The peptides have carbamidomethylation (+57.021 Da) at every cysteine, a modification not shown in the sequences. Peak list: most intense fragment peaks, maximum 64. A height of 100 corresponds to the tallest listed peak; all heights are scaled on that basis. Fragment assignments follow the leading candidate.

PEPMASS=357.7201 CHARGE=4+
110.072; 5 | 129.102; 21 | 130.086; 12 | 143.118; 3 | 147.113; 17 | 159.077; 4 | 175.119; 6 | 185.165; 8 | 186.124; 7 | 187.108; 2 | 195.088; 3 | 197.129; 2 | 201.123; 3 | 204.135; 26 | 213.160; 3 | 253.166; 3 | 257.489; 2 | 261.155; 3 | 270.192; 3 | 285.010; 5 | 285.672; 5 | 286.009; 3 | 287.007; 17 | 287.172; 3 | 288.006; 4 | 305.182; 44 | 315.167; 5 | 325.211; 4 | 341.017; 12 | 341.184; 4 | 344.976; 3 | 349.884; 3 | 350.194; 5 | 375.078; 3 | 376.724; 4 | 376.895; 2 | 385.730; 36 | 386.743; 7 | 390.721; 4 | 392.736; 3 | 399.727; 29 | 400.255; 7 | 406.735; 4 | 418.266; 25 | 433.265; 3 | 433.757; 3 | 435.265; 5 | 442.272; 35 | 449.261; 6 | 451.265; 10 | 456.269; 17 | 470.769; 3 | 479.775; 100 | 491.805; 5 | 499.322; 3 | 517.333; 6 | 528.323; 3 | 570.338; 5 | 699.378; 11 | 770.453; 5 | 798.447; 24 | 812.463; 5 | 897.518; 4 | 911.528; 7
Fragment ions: y1 at 147.113 | y2 at 204.135 | y3 at 305.182 | y4 at 418.266 | y5 at 517.333 | b2 at 270.192 | b5 at 570.338 | b5 2+ at 285.672 | b6 at 699.378 | b6 2+ at 350.194 | b7 at 798.447 | b7 2+ at 399.727 | b8 at 911.528 | b8 2+ at 456.269 | y1-H2O at 129.102 | y1-NH3 at 130.086 | y2-H2O at 186.124 | y2-NH3 at 187.108 | y3-H2O at 287.172 | y4-H2O at 400.255 | y4-NH3 2+ at 201.123 | y5-H2O at 499.322 | b2-NH3 at 253.166 | b6-H2O 2+ at 341.184 | b7-H2O 2+ at 390.721 | a7 at 770.453 | int. TG at 159.077 | int. VI-CO at 185.165 | int. VI at 213.160
Peptide: IRKGDEVIVLTGK (prob. 99%)
PTMs: none
Chemical formula: C63H114N18O19
Mass error: +0.4 ppm
Bond coverage: 9 of 12
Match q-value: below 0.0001
From protein: Large ribosomal subunit protein uL24 (rplX, Q0K630)
Taxon: Cupriavidus necator
Neutral mass: 1426.851 Da

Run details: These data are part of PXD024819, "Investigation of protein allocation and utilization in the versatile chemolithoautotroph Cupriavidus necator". Sample: Cupriavidus necator H16. Conditions of this sample: strain: H16 (DSM 428); genome: GCA_000009285.2; material: whole cells; setting: chemostat steady state; medium: minimal medium, ammonium limitation (fructose carbon source); dilution rate: 0.25 per hour. Proteins were digested with trypsin. Acquisition: HCD on Q Exactive HF.